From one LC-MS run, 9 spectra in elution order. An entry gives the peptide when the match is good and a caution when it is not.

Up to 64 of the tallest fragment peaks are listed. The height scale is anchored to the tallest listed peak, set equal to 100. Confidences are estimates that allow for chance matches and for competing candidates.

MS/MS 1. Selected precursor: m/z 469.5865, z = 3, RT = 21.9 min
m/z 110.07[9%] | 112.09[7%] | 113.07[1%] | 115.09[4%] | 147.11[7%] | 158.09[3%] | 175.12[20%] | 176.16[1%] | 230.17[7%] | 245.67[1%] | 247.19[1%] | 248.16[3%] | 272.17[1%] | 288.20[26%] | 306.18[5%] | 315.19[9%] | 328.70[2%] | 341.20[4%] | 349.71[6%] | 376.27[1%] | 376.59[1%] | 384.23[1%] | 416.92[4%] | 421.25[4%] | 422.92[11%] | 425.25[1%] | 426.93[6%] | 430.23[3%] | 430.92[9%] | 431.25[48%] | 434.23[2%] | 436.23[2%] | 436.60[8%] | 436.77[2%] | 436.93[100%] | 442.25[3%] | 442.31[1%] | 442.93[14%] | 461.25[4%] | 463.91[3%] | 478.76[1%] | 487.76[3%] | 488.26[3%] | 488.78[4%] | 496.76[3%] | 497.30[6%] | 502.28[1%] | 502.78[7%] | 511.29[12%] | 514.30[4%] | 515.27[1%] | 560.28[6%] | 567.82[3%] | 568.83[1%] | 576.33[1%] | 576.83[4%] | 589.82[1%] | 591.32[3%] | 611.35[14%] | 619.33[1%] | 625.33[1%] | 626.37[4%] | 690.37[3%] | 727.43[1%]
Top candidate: [TMT6plex]-RS[Phospho]SRPPEIR
Confidence: 55%
Other possibilities: [TMT6plex]-RSS[Phospho]RPPEIR [40%]
Same sequence; the site is what is uncertain.
Protein's organism: Mus musculus
Labelled peaks (top candidate):
m/z 110.07[9%] [unknown] | 112.09[7%] [immonium R-NH3] | 113.07[1%] [unknown] | 115.09[4%] [unknown] | 147.11[7%] [unknown] | 158.09[3%] [y1-NH3] | 175.12[20%] [y1] | 176.16[1%] [unknown] | 230.17[7%] [intact tag] | 245.67[1%] [unknown] | 247.19[1%] [unknown] | 248.16[3%] [unknown] | 272.17[1%] [unknown] | 288.20[26%] [y2] | 306.18[5%] [y5++] | 315.19[9%] [unknown] | 328.70[2%] [unknown] | 341.20[4%] [unknown] | 349.71[6%] [b4-H3PO4++] | 376.27[1%] [unknown] | 376.59[1%] [unknown] | 384.23[1%] [y6++] | 416.92[4%] [unknown] | 421.25[4%] [unknown] | 422.92[11%] [unknown] | 425.25[1%] [unknown] | 426.93[6%] [unknown] | 430.23[3%] [unknown] | 430.92[9%] [unknown] | 431.25[48%] [unknown] | 434.23[2%] [unknown] | 436.23[2%] [unknown] | 436.60[8%] [unknown] | 436.77[2%] [unknown] | 436.93[100%] [parent-H3PO4+++] | 442.25[3%] [unknown] | 442.31[1%] [unknown] | 442.93[14%] [unknown] | 461.25[4%] [unknown] | 463.91[3%] [parent-NH3+++] | 478.76[1%] [unknown] | 487.76[3%] [unknown] | 488.26[3%] [unknown] | 488.78[4%] [unknown] | 496.76[3%] [unknown] | 497.30[6%] [unknown] | 502.28[1%] [unknown] | 502.78[7%] [unknown] | 511.29[12%] [b7-H3PO4++] | 514.30[4%] [y4] | 515.27[1%] [unknown] | 560.28[6%] [b7++] | 567.82[3%] [unknown] | 568.83[1%] [unknown] | 576.33[1%] [unknown] | 576.83[4%] [unknown] | 589.82[1%] [unknown] | 591.32[3%] [unknown] | 611.35[14%] [y5] | 619.33[1%] [unknown] | 625.33[1%] [unknown] | 626.37[4%] [unknown] | 690.37[3%] [unknown] | 727.43[1%] [unknown]

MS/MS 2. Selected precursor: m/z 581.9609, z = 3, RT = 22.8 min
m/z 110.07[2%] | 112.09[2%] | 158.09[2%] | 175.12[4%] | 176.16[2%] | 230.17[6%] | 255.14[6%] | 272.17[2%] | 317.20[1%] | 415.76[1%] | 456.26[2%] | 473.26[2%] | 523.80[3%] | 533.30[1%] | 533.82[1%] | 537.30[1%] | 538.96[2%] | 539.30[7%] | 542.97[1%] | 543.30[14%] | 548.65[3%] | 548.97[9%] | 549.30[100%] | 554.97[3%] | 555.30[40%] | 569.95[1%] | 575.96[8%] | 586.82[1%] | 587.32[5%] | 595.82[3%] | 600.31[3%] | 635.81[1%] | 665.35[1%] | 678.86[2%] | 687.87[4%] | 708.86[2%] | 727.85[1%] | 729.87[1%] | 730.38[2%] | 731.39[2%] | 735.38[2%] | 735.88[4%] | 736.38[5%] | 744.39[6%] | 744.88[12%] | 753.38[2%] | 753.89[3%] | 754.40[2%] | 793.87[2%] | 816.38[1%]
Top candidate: [TMT6plex]-SSS[Phospho]K[TMT6plex]SEGSPSPR
Confidence: 50%
Other possibilities: [TMT6plex]-SS[Phospho]SK[TMT6plex]SEGSPSPR [45%]
Same sequence; the site is what is uncertain.
Labelled peaks (top candidate):
m/z 110.07[2%] [unknown] | 112.09[2%] [immonium R-NH3] | 158.09[2%] [y1-NH3] | 175.12[4%] [y1] | 176.16[2%] [unknown] | 230.17[6%] [intact tag] | 255.14[6%] [y2-NH3] | 272.17[2%] [y2] | 317.20[1%] [b1] | 415.76[1%] [b4-H3PO4++] | 456.26[2%] [y4] | 473.26[2%] [b3-H3PO4] | 523.80[3%] [b6-H3PO4++] | 533.30[1%] [unknown] | 533.82[1%] [unknown] | 537.30[1%] [unknown] | 538.96[2%] [unknown] | 539.30[7%] [unknown] | 542.97[1%] [unknown] | 543.30[14%] [unknown] | 548.65[3%] [unknown] | 548.97[9%] [unknown] | 549.30[100%] [parent-H3PO4+++] | 554.97[3%] [unknown] | 555.30[40%] [unknown] | 569.95[1%] [unknown] | 575.96[8%] [parent-H2O+++] | 586.82[1%] [unknown] | 587.32[5%] [y9++] | 595.82[3%] [b8-H3PO4++] | 600.31[3%] [y6] | 635.81[1%] [b8-H2O++] | 665.35[1%] [y11-H3PO4++] | 678.86[2%] [unknown] | 687.87[4%] [b10-H3PO4++] | 708.86[2%] [unknown] | 727.85[1%] [b10-H2O++] | 729.87[1%] [unknown] | 730.38[2%] [unknown] | 731.39[2%] [unknown] | 735.38[2%] [unknown] | 735.88[4%] [unknown] | 736.38[5%] [b11-H3PO4++] | 744.39[6%] [unknown] | 744.88[12%] [unknown] | 753.38[2%] [unknown] | 753.89[3%] [unknown] | 754.40[2%] [unknown] | 793.87[2%] [unknown] | 816.38[1%] [y8]

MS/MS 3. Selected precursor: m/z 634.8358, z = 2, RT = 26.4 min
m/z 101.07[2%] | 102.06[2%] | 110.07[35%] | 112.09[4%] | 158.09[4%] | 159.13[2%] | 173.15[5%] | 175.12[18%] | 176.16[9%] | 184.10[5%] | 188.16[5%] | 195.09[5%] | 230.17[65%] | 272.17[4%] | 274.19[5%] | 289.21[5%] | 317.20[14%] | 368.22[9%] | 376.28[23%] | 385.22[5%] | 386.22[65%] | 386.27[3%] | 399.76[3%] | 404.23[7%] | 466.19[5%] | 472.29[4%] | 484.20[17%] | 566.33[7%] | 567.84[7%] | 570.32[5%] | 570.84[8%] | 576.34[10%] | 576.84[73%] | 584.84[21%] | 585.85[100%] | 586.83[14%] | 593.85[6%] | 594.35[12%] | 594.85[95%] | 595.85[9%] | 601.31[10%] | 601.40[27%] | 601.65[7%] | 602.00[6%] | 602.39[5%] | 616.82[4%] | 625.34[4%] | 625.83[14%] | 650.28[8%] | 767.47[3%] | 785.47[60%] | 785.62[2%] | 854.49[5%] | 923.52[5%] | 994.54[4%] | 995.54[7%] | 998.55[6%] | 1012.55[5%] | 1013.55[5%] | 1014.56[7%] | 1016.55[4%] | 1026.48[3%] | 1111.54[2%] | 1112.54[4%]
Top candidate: [TMT6plex]-SS[Phospho]PSPQK[TMT6plex]
Confidence: 85%
Other possibilities: none
PTMs: a TMT 6/10/11-plex tag on the N-terminus, phosphorylation on S2 and a TMT 6/10/11-plex tag on K7
Theoretical neutral mass: 1267.6579 Da
Labelled peaks:
m/z 101.07[2%] [immonium Q] | 102.06[2%] [unknown] | 110.07[35%] [unknown] | 112.09[4%] [unknown] | 158.09[4%] [unknown] | 159.13[2%] [unknown] | 173.15[5%] [unknown] | 175.12[18%] [unknown] | 176.16[9%] [unknown] | 184.10[5%] [unknown] | 188.16[5%] [unknown] | 195.09[5%] [unknown] | 230.17[65%] [intact tag] | 272.17[4%] [unknown] | 274.19[5%] [unknown] | 289.21[5%] [a1] | 317.20[14%] [b1] | 368.22[9%] [unknown] | 376.28[23%] [y1] | 385.22[5%] [unknown] | 386.22[65%] [b2-H3PO4] | 386.27[3%] [unknown] | 399.76[3%] [unknown] | 404.23[7%] [unknown] | 466.19[5%] [b2-H2O] | 472.29[4%] [unknown] | 484.20[17%] [b2] | 566.33[7%] [unknown] | 567.84[7%] [unknown] | 570.32[5%] [unknown] | 570.84[8%] [unknown] | 576.34[10%] [unknown] | 576.84[73%] [unknown] | 584.84[21%] [unknown] | 585.85[100%] [parent-H3PO4++] | 586.83[14%] [unknown] | 593.85[6%] [unknown] | 594.35[12%] [unknown] | 594.85[95%] [unknown] | 595.85[9%] [unknown] | 601.31[10%] [unknown] | 601.40[27%] [unknown] | 601.65[7%] [unknown] | 602.00[6%] [unknown] | 602.39[5%] [unknown] | 616.82[4%] [unknown] | 625.34[4%] [unknown] | 625.83[14%] [parent-H2O++] | 650.28[8%] [b4-H2O] | 767.47[3%] [unknown] | 785.47[60%] [y5] | 785.62[2%] [unknown] | 854.49[5%] [y6-H3PO4] | 923.52[5%] [unknown] | 994.54[4%] [unknown] | 995.54[7%] [unknown] | 998.55[6%] [unknown] | 1012.55[5%] [unknown] | 1013.55[5%] [unknown] | 1014.56[7%] [unknown] | 1016.55[4%] [unknown] | 1026.48[3%] [unknown] | 1111.54[2%] [unknown] | 1112.54[4%] [unknown]

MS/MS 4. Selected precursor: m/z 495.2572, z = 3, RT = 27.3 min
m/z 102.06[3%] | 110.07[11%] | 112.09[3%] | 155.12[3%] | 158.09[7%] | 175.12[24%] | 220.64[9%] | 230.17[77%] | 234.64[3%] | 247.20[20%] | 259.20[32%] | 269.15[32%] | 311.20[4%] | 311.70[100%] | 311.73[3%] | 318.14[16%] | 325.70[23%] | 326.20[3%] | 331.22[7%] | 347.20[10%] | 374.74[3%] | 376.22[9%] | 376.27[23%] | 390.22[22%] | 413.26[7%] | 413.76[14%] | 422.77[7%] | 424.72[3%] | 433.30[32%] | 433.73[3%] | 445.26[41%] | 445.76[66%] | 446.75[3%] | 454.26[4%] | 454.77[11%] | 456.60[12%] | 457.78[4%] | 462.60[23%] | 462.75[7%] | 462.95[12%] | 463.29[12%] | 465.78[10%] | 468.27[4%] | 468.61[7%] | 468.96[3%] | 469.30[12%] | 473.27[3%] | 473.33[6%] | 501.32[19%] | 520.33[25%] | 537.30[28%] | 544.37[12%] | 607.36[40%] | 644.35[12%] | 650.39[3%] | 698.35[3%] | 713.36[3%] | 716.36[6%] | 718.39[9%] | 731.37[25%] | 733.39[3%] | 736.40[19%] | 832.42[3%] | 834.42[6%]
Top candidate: [TMT6plex]-THS[Phospho]IESSGK[TMT6plex]
Confidence: 99%
Other possibilities: none
PTMs: a TMT 6/10/11-plex tag on the N-terminus, phosphorylation on S3 and a TMT 6/10/11-plex tag on K9
Theoretical neutral mass: 1482.7485 Da
Protein's organism: Mus musculus
Labelled peaks:
m/z 102.06[3%] [immonium E] | 110.07[11%] [immonium H] | 112.09[3%] [unknown] | 155.12[3%] [unknown] | 158.09[7%] [unknown] | 175.12[24%] [unknown] | 220.64[9%] [unknown] | 230.17[77%] [intact tag] | 234.64[3%] [b2++] | 247.20[20%] [unknown] | 259.20[32%] [unknown] | 269.15[32%] [b3-H3PO4++] | 311.20[4%] [unknown] | 311.70[100%] [unknown] | 311.73[3%] [unknown] | 318.14[16%] [b3++] | 325.70[23%] [b4-H3PO4++] | 326.20[3%] [unknown] | 331.22[7%] [b1] | 347.20[10%] [unknown] | 374.74[3%] [unknown] | 376.22[9%] [unknown] | 376.27[23%] [y1] | 390.22[22%] [b5-H3PO4++] | 413.26[7%] [unknown] | 413.76[14%] [unknown] | 422.77[7%] [unknown] | 424.72[3%] [unknown] | 433.30[32%] [y2] | 433.73[3%] [b6-H3PO4++] | 445.26[41%] [unknown] | 445.76[66%] [unknown] | 446.75[3%] [unknown] | 454.26[4%] [unknown] | 454.77[11%] [unknown] | 456.60[12%] [unknown] | 457.78[4%] [unknown] | 462.60[23%] [unknown] | 462.75[7%] [unknown] | 462.95[12%] [unknown] | 463.29[12%] [unknown] | 465.78[10%] [unknown] | 468.27[4%] [b2] | 468.61[7%] [unknown] | 468.96[3%] [unknown] | 469.30[12%] [unknown] | 473.27[3%] [unknown] | 473.33[6%] [unknown] | 501.32[19%] [unknown] | 520.33[25%] [y3] | 537.30[28%] [b3-H3PO4] | 544.37[12%] [unknown] | 607.36[40%] [y4] | 644.35[12%] [unknown] | 650.39[3%] [unknown] | 698.35[3%] [unknown] | 713.36[3%] [unknown] | 716.36[6%] [unknown] | 718.39[9%] [y5-H2O] | 731.37[25%] [unknown] | 733.39[3%] [unknown] | 736.40[19%] [y5] | 832.42[3%] [unknown] | 834.42[6%] [unknown]

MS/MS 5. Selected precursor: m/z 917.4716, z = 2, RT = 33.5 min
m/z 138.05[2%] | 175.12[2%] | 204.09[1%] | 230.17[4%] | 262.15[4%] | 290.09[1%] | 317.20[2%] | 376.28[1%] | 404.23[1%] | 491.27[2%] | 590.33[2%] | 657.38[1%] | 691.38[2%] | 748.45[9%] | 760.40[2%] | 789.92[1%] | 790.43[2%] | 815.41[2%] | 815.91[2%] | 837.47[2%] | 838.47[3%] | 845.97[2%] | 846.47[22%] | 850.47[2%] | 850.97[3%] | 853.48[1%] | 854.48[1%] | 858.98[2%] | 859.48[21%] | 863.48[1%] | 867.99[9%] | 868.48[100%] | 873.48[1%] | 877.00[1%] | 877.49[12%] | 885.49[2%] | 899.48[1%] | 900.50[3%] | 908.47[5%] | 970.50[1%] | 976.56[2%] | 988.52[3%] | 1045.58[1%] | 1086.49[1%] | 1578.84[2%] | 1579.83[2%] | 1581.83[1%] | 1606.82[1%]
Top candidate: [TMT6plex]-SSSVTS[Phospho]IDK[TMT6plex]ESR
Confidence: 98%
Other possibilities: none
PTMs: a TMT 6/10/11-plex tag on the N-terminus, phosphorylation on S6 and a TMT 6/10/11-plex tag on K9
Theoretical neutral mass: 1832.9287 Da
Protein's organism: Mus musculus
Labelled peaks:
m/z 138.05[2%] [unknown] | 175.12[2%] [y1] | 204.09[1%] [unknown] | 230.17[4%] [intact tag] | 262.15[4%] [y2] | 290.09[1%] [unknown] | 317.20[2%] [b1] | 376.28[1%] [unknown] | 404.23[1%] [b2] | 491.27[2%] [b3] | 590.33[2%] [b4] | 657.38[1%] [unknown] | 691.38[2%] [b5] | 748.45[9%] [y4] | 760.40[2%] [b6-H3PO4] | 789.92[1%] [unknown] | 790.43[2%] [unknown] | 815.41[2%] [unknown] | 815.91[2%] [unknown] | 837.47[2%] [unknown] | 838.47[3%] [unknown] | 845.97[2%] [unknown] | 846.47[22%] [unknown] | 850.47[2%] [unknown] | 850.97[3%] [unknown] | 853.48[1%] [unknown] | 854.48[1%] [unknown] | 858.98[2%] [unknown] | 859.48[21%] [unknown] | 863.48[1%] [y5] | 867.99[9%] [unknown] | 868.48[100%] [parent-H3PO4++] | 873.48[1%] [b7-H3PO4] | 877.00[1%] [unknown] | 877.49[12%] [unknown] | 885.49[2%] [unknown] | 899.48[1%] [unknown] | 900.50[3%] [unknown] | 908.47[5%] [parent-H2O++] | 970.50[1%] [unknown] | 976.56[2%] [y6] | 988.52[3%] [b8-H3PO4] | 1045.58[1%] [y7-H3PO4] | 1086.49[1%] [b8] | 1578.84[2%] [unknown] | 1579.83[2%] [unknown] | 1581.83[1%] [unknown] | 1606.82[1%] [unknown]

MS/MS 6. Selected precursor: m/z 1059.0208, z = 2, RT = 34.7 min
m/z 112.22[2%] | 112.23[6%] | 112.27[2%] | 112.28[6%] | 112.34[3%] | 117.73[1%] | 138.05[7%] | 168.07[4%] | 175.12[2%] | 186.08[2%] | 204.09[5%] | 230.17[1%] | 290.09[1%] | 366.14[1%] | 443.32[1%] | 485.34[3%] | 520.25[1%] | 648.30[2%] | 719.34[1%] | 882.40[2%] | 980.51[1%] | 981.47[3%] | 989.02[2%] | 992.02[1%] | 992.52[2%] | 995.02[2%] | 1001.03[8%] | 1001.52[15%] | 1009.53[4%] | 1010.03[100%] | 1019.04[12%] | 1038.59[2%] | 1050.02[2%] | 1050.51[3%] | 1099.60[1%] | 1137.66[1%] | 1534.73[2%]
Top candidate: [TMT6plex]-VRPASSAAS[Phospho]VYAGAGGSGSR
Confidence: 60%
Other possibilities: [TMT6plex]-VRPASS[Phospho]AASVYAGAGGSGSR [15%]; [TMT6plex]-VRPAS[Phospho]SAASVYAGAGGSGSR [15%]
Same sequence; the site is what is uncertain.
Protein's organism: Mus musculus
Labelled peaks (top candidate):
m/z 112.22[2%] [unknown] | 112.23[6%] [unknown] | 112.27[2%] [unknown] | 112.28[6%] [unknown] | 112.34[3%] [unknown] | 117.73[1%] [unknown] | 138.05[7%] [unknown] | 168.07[4%] [unknown] | 175.12[2%] [y1] | 186.08[2%] [unknown] | 204.09[5%] [unknown] | 230.17[1%] [intact tag] | 290.09[1%] [unknown] | 366.14[1%] [unknown] | 443.32[1%] [unknown] | 485.34[3%] [b2] | 520.25[1%] [y6] | 648.30[2%] [y8] | 719.34[1%] [y9] | 882.40[2%] [y10] | 980.51[1%] [unknown] | 981.47[3%] [y11] | 989.02[2%] [unknown] | 992.02[1%] [unknown] | 992.52[2%] [unknown] | 995.02[2%] [unknown] | 1001.03[8%] [unknown] | 1001.52[15%] [unknown] | 1009.53[4%] [unknown] | 1010.03[100%] [parent-H3PO4++] | 1019.04[12%] [unknown] | 1038.59[2%] [b9-H3PO4] | 1050.02[2%] [parent-H2O++] | 1050.51[3%] [parent-NH3++] | 1099.60[1%] [unknown] | 1137.66[1%] [b10-H3PO4] | 1534.73[2%] [y18-H3PO4]

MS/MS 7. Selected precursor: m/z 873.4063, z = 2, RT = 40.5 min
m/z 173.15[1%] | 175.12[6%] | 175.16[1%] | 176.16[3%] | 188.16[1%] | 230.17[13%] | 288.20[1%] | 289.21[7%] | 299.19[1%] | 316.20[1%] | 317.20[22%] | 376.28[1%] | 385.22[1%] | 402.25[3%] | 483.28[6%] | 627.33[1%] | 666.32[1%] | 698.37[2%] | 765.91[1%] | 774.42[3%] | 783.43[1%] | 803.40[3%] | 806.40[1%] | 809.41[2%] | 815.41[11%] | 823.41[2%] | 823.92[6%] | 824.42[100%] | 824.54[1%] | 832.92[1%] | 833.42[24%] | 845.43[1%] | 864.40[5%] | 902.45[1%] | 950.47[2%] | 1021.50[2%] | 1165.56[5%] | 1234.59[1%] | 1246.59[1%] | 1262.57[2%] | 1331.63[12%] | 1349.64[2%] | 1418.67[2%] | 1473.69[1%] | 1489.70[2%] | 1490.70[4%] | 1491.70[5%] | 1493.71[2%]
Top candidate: [TMT6plex]-SPS[Phospho]GSAFGSQENLR
Confidence: 95%
Other possibilities: none
PTMs: a TMT 6/10/11-plex tag on the N-terminus and phosphorylation on S3
Theoretical neutral mass: 1744.7984 Da
Protein's organism: Mus musculus
Labelled peaks:
m/z 173.15[1%] [unknown] | 175.12[6%] [y1] | 175.16[1%] [unknown] | 176.16[3%] [unknown] | 188.16[1%] [unknown] | 230.17[13%] [intact tag] | 288.20[1%] [y2] | 289.21[7%] [a1] | 299.19[1%] [unknown] | 316.20[1%] [unknown] | 317.20[22%] [b1] | 376.28[1%] [unknown] | 385.22[1%] [y3-NH3] | 402.25[3%] [y3] | 483.28[6%] [b3-H3PO4] | 627.33[1%] [b5-H3PO4] | 666.32[1%] [y13-H3PO4++] | 698.37[2%] [b6-H3PO4] | 765.91[1%] [unknown] | 774.42[3%] [unknown] | 783.43[1%] [unknown] | 803.40[3%] [y7] | 806.40[1%] [unknown] | 809.41[2%] [unknown] | 815.41[11%] [unknown] | 823.41[2%] [unknown] | 823.92[6%] [unknown] | 824.42[100%] [parent-H3PO4++] | 824.54[1%] [unknown] | 832.92[1%] [unknown] | 833.42[24%] [unknown] | 845.43[1%] [b7-H3PO4] | 864.40[5%] [parent-H2O++] | 902.45[1%] [b8-H3PO4] | 950.47[2%] [y8] | 1021.50[2%] [y9] | 1165.56[5%] [y11] | 1234.59[1%] [y12-H3PO4] | 1246.59[1%] [b11-H3PO4] | 1262.57[2%] [unknown] | 1331.63[12%] [y13-H3PO4] | 1349.64[2%] [unknown] | 1418.67[2%] [unknown] | 1473.69[1%] [unknown] | 1489.70[2%] [unknown] | 1490.70[4%] [unknown] | 1491.70[5%] [unknown] | 1493.71[2%] [unknown]

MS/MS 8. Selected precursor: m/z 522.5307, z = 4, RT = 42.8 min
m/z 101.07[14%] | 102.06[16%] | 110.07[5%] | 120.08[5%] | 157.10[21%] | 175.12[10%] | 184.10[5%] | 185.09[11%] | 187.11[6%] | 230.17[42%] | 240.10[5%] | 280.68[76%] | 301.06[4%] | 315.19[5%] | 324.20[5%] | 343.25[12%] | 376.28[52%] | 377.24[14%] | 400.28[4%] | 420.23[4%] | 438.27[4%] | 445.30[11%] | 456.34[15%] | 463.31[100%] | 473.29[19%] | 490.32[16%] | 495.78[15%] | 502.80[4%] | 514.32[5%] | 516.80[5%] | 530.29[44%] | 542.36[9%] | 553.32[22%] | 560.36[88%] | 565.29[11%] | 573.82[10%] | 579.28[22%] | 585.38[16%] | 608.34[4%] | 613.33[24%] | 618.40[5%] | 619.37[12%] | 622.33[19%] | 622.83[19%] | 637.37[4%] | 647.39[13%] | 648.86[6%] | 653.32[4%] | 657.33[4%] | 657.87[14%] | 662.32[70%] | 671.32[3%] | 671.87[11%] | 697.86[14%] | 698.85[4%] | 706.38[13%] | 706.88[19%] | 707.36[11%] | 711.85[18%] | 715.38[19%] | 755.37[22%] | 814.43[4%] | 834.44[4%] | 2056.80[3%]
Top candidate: [TMT6plex]-FLEQSRS[Phospho]PSVSPSK[TMT6plex]
Confidence: 98%
Other possibilities: none
PTMs: a TMT 6/10/11-plex tag on the N-terminus, phosphorylation on S7 and a TMT 6/10/11-plex tag on K14
Theoretical neutral mass: 2086.0866 Da
Protein's organism: Mus musculus
Labelled peaks:
m/z 101.07[14%] [immonium Q] | 102.06[16%] [immonium E] | 110.07[5%] [unknown] | 120.08[5%] [immonium F] | 157.10[21%] [internal PS-CO] | 175.12[10%] [unknown] | 184.10[5%] [unknown] | 185.09[11%] [internal PS] | 187.11[6%] [internal SV] | 230.17[42%] [intact tag] | 240.10[5%] [unknown] | 280.68[76%] [y3++] | 301.06[4%] [unknown] | 315.19[5%] [y4-H2O++] | 324.20[5%] [y4++] | 343.25[12%] [unknown] | 376.28[52%] [y1] | 377.24[14%] [b1] | 400.28[4%] [unknown] | 420.23[4%] [unknown] | 438.27[4%] [unknown] | 445.30[11%] [y2-H2O] | 456.34[15%] [unknown] | 463.31[100%] [y2] | 473.29[19%] [unknown] | 490.32[16%] [b2] | 495.78[15%] [b6++] | 502.80[4%] [unknown] | 514.32[5%] [unknown] | 516.80[5%] [unknown] | 530.29[44%] [b7-H3PO4++] | 542.36[9%] [y3-H2O] | 553.32[22%] [unknown] | 560.36[88%] [y3] | 565.29[11%] [unknown] | 573.82[10%] [unknown] | 579.28[22%] [b7++] | 585.38[16%] [unknown] | 608.34[4%] [unknown] | 613.33[24%] [unknown] | 618.40[5%] [unknown] | 619.37[12%] [b3] | 622.33[19%] [b9-H3PO4++] | 622.83[19%] [b9-H3PO4++ isotope] | 637.37[4%] [unknown] | 647.39[13%] [y4] | 648.86[6%] [unknown] | 653.32[4%] [unknown] | 657.33[4%] [unknown] | 657.87[14%] [unknown] | 662.32[70%] [b9-H2O++] | 671.32[3%] [b9++] | 671.87[11%] [b10-H3PO4++] | 697.86[14%] [unknown] | 698.85[4%] [unknown] | 706.38[13%] [unknown] | 706.88[19%] [unknown] | 707.36[11%] [unknown] | 711.85[18%] [b10-H2O++] | 715.38[19%] [b11-H3PO4++] | 755.37[22%] [b11-H2O++] | 814.43[4%] [unknown] | 834.44[4%] [unknown] | 2056.80[3%] [unknown]

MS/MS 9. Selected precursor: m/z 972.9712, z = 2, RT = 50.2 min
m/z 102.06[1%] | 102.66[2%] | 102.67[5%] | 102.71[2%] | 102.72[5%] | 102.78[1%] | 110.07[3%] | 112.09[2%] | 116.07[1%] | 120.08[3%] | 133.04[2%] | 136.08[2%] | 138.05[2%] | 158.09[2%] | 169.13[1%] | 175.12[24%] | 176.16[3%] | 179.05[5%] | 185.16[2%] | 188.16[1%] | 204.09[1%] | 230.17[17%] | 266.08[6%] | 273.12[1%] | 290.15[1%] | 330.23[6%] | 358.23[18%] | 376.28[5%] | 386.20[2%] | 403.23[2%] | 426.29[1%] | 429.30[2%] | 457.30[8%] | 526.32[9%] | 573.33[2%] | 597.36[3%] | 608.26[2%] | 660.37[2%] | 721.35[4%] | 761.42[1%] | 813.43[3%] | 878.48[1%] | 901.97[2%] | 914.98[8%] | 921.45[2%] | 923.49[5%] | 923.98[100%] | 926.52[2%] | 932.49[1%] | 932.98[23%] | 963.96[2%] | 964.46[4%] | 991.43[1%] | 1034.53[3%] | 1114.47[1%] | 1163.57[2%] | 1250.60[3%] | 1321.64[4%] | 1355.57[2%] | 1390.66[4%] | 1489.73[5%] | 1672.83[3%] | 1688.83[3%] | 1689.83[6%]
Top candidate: [TMT6plex]-QVS[Phospho]ASELC[Carbamidomethyl]TSGILDR
Confidence: 99%
Other possibilities: none
PTMs: a TMT 6/10/11-plex tag on the N-terminus, phosphorylation on S3 and carbamidomethylation on C8
Theoretical neutral mass: 1943.9226 Da
Protein's organism: Mus musculus
Labelled peaks:
m/z 102.06[1%] [immonium E] | 102.66[2%] [unknown] | 102.67[5%] [unknown] | 102.71[2%] [unknown] | 102.72[5%] [unknown] | 102.78[1%] [unknown] | 110.07[3%] [unknown] | 112.09[2%] [immonium R-NH3] | 116.07[1%] [unknown] | 120.08[3%] [unknown] | 133.04[2%] [immonium C(cam)] | 136.08[2%] [unknown] | 138.05[2%] [unknown] | 158.09[2%] [y1-NH3] | 169.13[1%] [unknown] | 175.12[24%] [y1] | 176.16[3%] [unknown] | 179.05[5%] [unknown] | 185.16[2%] [unknown] | 188.16[1%] [unknown] | 204.09[1%] [unknown] | 230.17[17%] [intact tag] | 266.08[6%] [unknown] | 273.12[1%] [y2-NH3] | 290.15[1%] [y2] | 330.23[6%] [a1] | 358.23[18%] [b1] | 376.28[5%] [unknown] | 386.20[2%] [y3-NH3] | 403.23[2%] [y3] | 426.29[1%] [unknown] | 429.30[2%] [a2] | 457.30[8%] [b2] | 526.32[9%] [b3-H3PO4] | 573.33[2%] [y5] | 597.36[3%] [b4-H3PO4] | 608.26[2%] [unknown] | 660.37[2%] [y6] | 721.35[4%] [unknown] | 761.42[1%] [y7] | 813.43[3%] [b6-H3PO4] | 878.48[1%] [unknown] | 901.97[2%] [unknown] | 914.98[8%] [unknown] | 921.45[2%] [y8] | 923.49[5%] [unknown] | 923.98[100%] [parent-H3PO4++] | 926.52[2%] [b7-H3PO4] | 932.49[1%] [unknown] | 932.98[23%] [unknown] | 963.96[2%] [parent-H2O++] | 964.46[4%] [parent-NH3++] | 991.43[1%] [unknown] | 1034.53[3%] [y9] | 1114.47[1%] [unknown] | 1163.57[2%] [y10] | 1250.60[3%] [y11] | 1321.64[4%] [y12] | 1355.57[2%] [b10-NH3] | 1390.66[4%] [y13-H3PO4] | 1489.73[5%] [y14-H3PO4] | 1672.83[3%] [b14-H3PO4] | 1688.83[3%] [unknown] | 1689.83[6%] [unknown]

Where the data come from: This one is from Mus musculus. The study maps protein phosphorylation in mouse liver at day 5 after partial hepatectomy, the termination phase of liver regeneration. It compares this with control liver. Samples were TMT-labelled and pooled, fractionated by high-pH reverse-phase chromatography, and phosphopeptides were enriched before LC-MS/MS. Sample details: material: liver; extract: phosphopeptides (IMAC enrichment). The enzyme used for digestion was trypsin. Measured on Q Exactive Plus (HCD).